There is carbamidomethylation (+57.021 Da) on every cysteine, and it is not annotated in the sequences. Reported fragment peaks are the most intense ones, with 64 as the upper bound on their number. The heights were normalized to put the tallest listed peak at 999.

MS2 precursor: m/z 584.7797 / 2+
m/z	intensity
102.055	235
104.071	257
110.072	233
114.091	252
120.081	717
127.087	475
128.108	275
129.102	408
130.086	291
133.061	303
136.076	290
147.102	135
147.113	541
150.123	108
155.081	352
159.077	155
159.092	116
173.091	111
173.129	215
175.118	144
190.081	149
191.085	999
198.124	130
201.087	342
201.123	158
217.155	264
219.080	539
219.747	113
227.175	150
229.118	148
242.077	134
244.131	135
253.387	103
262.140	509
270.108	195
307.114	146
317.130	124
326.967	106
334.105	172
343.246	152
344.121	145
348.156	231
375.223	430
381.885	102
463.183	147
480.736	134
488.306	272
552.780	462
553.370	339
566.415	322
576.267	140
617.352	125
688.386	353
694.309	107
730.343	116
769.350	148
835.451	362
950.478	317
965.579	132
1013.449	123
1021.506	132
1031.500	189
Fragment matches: {"y1 +K": 147.11, "y2 +D": 262.14, "y3 +I": 375.22, "y4 +I": 488.31, "y5 +E": 617.35, "y6 +A": 688.39, "y7 +F": 835.45, "y8 +D": 950.48, "y9 +A": 1021.51, "b2 +M[Oxidation]A": 219.08, "b3 +D": 334.11, "y1-H2O": 129.10, "y1-NH3": 130.09, "y2-H2O": 244.13, "b2-CH4SO": 155.08, "b3-CH4SO": 270.11, "b7-CH4SO": 730.34, "a2": 191.09, "parent-CH4SO++": 552.78, "parent-NH3++": 576.27, "FAE internal": 348.16, "DFAE internal": 463.18, "E immonium": 102.06, "F immonium": 120.08}
Peptide: M[Oxidation]ADFAEIIDK
Est. probability: 99%
Close rivals: none
Error: -2.8 ppm | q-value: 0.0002 | Measured neutral mass: 1167.545 Da | Residues whose order the peaks leave open: none

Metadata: The digest was prepared with trypsin. Measured on Q Exactive HF (HCD).